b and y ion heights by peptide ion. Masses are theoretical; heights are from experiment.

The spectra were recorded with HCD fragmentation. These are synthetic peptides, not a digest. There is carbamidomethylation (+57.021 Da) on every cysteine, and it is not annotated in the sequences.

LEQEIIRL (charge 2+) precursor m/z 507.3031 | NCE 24
132.102 / 2 [y1], 243.134 / 67 [b2], 257.689 / 1 [y4++], 288.203 / 27 [y2], 371.193 / 17 [b3], 386.240 / 48 [y6++]
401.287 / 27 [y3], 441.756 / 24 [b7++], 450.761 / 11 [y7++], 500.235 / 12 [b4], 514.371 / 25 [y4], 613.319 / 9 [b5]
643.414 / 42 [y5], 726.403 / 4 [b6], 771.472 / 100 [y6], 882.504 / 4 [b7], 900.515 / 15 [y7]

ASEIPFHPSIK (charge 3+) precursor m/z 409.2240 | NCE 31
147.113 / 18 [y1], 159.076 / 26 [b2], 222.644 / 4 [y4++], 260.197 / 10 [y2], 288.119 / 8 [b3], 291.174 / 6 [y5++]
347.229 / 12 [y3], 364.708 / 5 [y6++], 413.235 / 99 [y7++], 444.282 / 97 [y4], 469.777 / 4 [y8++], 581.341 / 38 [y5]
728.409 / 30 [y6], 825.462 / 100 [y7], 938.546 / 5 [y8]

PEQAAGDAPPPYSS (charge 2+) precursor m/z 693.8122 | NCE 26
106.050 / 3 [y1], 193.082 / 23 [y2], 227.103 / 6 [b2], 355.161 / 17 [b3], 426.198 / 9 [b4], 453.198 / 19 [y4]
497.235 / 12 [b5], 550.251 / 43 [y5], 554.257 / 5 [b6], 647.304 / 100 [y6], 669.284 / 15 [b7], 718.341 / 8 [y7]
740.321 / 55 [b8], 837.374 / 15 [b9], 890.389 / 3 [y9], 934.427 / 7 [b10], 1032.463 / 2 [y11], 1194.543 / 9 [b12]

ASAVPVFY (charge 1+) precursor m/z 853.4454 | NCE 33
159.076 / 2 [b2], 182.081 / 5 [y1], 230.114 / 20 [b3], 329.150 / 100 [y2], 329.182 / 7 [b4], 426.235 / 13 [b5]
428.218 / 4 [y3], 525.271 / 65 [y4], 624.339 / 2 [y5], 672.372 / 1 [b7]

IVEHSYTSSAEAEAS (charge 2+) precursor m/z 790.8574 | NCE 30
106.050 / 21 [y1], 177.087 / 37 [y2], 213.160 / 12 [b2], 306.130 / 10 [y3], 377.167 / 8 [y4], 459.222 / 30 [b8++]
479.261 / 9 [b4], 538.256 / 30 [b10++], 566.293 / 24 [b5], 602.778 / 100 [b11++], 638.296 / 51 [b12++], 702.818 / 9 [b13++]
729.357 / 28 [b6], 830.404 / 39 [b7], 917.436 / 22 [b8], 1004.468 / 20 [b9], 1075.505 / 40 [b10], 1204.548 / 95 [b11]
1275.585 / 38 [b12], 1404.628 / 28 [b13]

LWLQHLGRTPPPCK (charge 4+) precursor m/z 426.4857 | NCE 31
147.113 / 39 [y1], 299.655 / 4 [y5++], 300.171 / 26 [b2], 307.143 / 9 [y2], 339.690 / 3 [b5++], 388.210 / 24 [y10+++]
404.196 / 16 [y3], 428.229 / 4 [y7++], 430.896 / 3 [y11+++], 456.740 / 31 [y8++], 468.591 / 31 [y12+++], 501.249 / 19 [y4]
513.282 / 40 [y9++], 519.610 / 6 [b13+++], 530.617 / 28 [y13+++], 553.317 / 12 [b9++], 581.811 / 100 [y10++], 598.302 / 21 [y5]
645.840 / 41 [y11++], 650.370 / 4 [b11++], 678.372 / 5 [b5], 699.349 / 5 [y6], 702.382 / 30 [y12++], 912.472 / 12 [y8]
1025.556 / 9 [y9], 1162.615 / 2 [y10]

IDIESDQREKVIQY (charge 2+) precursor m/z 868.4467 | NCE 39
182.081 / 27 [y1], 229.118 / 100 [b2], 310.140 / 15 [y2], 342.202 / 15 [b3], 423.224 / 2 [y3], 471.245 / 5 [b4]
607.804 / 2 [b10++], 650.387 / 2 [y5], 657.338 / 19 [b11++], 673.304 / 2 [b6], 935.531 / 3 [y7], 957.464 / 9 [b8]
1063.589 / 28 [y8], 1178.616 / 5 [y9], 1214.601 / 31 [b10], 1265.648 / 14 [y10], 1313.670 / 14 [b11], 1394.691 / 10 [y11]
1426.754 / 5 [b12], 1507.775 / 3 [y12], 1622.802 / 4 [y13]

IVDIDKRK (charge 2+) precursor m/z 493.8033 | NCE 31
147.113 / 77 [y1], 213.160 / 31 [b2], 303.214 / 7 [y2], 328.187 / 17 [b3], 330.214 / 11 [y5++], 387.727 / 31 [y6++]
431.309 / 33 [y3], 437.261 / 60 [y7++], 546.336 / 20 [y4], 556.298 / 6 [b5], 659.420 / 22 [y5], 774.447 / 100 [y6]
873.515 / 23 [y7]

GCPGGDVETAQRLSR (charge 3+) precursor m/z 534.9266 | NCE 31
175.119 / 1 [y1], 218.059 / 9 [b2], 416.243 / 2 [y7++], 480.765 / 2 [y8++], 530.299 / 8 [y9++], 616.323 / 7 [y11++]
644.834 / 23 [y12++], 693.360 / 100 [y13++]